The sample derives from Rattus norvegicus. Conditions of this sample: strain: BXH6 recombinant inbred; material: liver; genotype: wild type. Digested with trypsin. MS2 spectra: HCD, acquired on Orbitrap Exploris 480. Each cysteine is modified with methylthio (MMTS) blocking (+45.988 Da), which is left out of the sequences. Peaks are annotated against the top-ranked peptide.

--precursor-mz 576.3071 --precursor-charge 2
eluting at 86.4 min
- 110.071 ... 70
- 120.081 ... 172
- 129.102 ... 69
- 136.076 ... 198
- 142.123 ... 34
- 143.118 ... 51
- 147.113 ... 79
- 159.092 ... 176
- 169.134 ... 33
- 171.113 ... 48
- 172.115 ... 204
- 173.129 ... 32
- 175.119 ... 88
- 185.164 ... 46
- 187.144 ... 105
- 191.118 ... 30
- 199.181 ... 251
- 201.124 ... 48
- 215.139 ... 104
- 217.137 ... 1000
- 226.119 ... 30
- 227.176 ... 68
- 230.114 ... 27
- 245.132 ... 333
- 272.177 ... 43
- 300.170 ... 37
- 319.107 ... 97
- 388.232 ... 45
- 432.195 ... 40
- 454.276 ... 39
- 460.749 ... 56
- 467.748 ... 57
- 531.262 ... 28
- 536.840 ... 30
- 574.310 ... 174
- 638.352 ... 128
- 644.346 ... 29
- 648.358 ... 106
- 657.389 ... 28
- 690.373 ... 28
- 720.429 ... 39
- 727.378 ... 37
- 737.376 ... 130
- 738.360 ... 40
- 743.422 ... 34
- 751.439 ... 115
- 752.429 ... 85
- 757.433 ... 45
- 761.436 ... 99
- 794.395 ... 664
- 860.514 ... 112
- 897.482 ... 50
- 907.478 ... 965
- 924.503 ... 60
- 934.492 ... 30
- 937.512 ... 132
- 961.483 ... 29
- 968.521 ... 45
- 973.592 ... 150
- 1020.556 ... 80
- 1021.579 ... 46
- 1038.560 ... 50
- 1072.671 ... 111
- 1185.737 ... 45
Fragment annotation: 175.119 y1 | 388.232 y3 | 574.310 y4 | 737.376 y5 | 794.395 y6 | 907.478 y7 | 1020.556 y8 | 245.132 b2 | 217.137 a2 | 143.118 LG-CO internal | 171.113 LG internal | 199.181 IL-CO internal | 227.176 IL internal | 136.076 imm. Y | 159.092 imm. W
Proposed peptide: MILGYWNVR
Confidence in the match: 0.99
Molecular formula: C54H82N14O12S
Calculated mass: 1150.5957 Da
Mass error: +3.4 ppm
Bonds covered: 7 of 8
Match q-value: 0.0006
Residues whose order the peaks leave open: N7-V8